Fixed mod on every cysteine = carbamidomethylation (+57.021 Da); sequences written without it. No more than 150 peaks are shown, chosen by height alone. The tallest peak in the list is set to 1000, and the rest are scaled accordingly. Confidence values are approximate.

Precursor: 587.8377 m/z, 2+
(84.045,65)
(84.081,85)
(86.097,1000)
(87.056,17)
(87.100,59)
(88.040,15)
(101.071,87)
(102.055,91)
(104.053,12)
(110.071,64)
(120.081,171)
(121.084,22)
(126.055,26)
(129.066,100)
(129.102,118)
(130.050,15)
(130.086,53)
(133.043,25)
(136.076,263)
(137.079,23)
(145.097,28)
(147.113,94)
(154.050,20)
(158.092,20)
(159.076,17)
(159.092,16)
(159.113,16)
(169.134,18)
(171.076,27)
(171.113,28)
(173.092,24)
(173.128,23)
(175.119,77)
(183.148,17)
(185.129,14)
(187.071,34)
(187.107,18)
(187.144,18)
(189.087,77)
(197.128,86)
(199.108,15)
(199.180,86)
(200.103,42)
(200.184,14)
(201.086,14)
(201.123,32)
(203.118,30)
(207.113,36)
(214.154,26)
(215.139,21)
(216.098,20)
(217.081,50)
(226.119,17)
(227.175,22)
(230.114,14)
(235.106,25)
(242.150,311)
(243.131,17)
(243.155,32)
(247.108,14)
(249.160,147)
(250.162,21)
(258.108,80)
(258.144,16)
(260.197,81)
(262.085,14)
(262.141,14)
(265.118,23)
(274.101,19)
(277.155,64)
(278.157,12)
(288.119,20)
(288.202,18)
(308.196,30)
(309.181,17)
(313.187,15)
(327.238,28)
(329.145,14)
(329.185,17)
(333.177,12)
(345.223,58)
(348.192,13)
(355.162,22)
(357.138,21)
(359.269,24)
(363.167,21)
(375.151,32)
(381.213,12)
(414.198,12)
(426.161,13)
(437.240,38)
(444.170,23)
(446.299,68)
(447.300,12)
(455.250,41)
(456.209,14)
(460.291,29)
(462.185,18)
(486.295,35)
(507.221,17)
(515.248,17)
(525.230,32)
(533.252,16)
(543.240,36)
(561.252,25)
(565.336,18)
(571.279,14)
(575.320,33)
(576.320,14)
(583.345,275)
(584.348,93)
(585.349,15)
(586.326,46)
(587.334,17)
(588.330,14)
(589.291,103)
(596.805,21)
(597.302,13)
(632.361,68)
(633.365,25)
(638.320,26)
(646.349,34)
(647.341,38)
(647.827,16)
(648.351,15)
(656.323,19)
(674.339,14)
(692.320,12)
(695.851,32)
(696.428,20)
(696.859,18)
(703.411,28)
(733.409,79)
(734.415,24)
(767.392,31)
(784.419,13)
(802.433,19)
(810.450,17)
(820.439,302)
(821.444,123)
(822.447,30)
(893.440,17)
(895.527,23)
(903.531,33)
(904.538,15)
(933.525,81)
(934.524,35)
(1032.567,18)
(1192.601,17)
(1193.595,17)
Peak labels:
147.113  y(1)
260.197  y(2)
359.269  y(3)
446.299  y(4)
632.361  y(6)
733.409  y(7)
820.439  y(8)
933.525  y(9)
129.066  b(2)
242.150  b(3)
129.102  y(1)-H2O
130.086  y(1)-NH3
802.433  y(8)-H2O
101.071  a(2)
214.154  a(3)
159.076  int. TG
159.113  int. SV-CO
171.076  int. ST-H2O
173.128  int. IS-CO
185.129  int. AL
187.071  int. GE
187.107  int. SV
189.087  int. ST
199.180  int. LI-CO
201.123  int. IS
217.081  int. ES
227.175  int. LI
274.101  int. GES
288.119  int. TGE
375.151  int. STGE
84.045  Imm-E-H2O
84.081  Imm-K-NH3
86.097  Imm-L/I
102.055  Imm-E
87.100  Imm-L/I isotope
200.184  int. LI-CO isotope
243.155  b(3) isotope
447.300  y(4) isotope
633.365  y(6) isotope
734.415  y(7) isotope
821.444  y(8) isotope
822.447  y(8) 2nd isotope
934.524  y(9) isotope
Sequence: GALISTGESVLK
Estimated probability: 0.99
Could also be: none
Modified residues: none | Mass error: +0.3 ppm | Cleavages seen: 9 of 11 | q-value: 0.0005 | Protein's organism: Ovis aries | Neutral mass: 1173.661 Da
Probable co-eluting peptide: AGELPTCESLKDTIAR (3+), giving y(1) 175.119, b(3) 258.108, y(4) 460.291, y(6) 703.411, y(8) 903.531, y(9) 1032.567, y(10) 1192.601

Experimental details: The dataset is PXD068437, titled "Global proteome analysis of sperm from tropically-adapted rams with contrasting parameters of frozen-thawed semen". The biological material was derived from Ovis aries. Sample details: strain: hair sheep. Cleaved with trypsin. Measurements were performed with Q Exactive Plus as the instrument.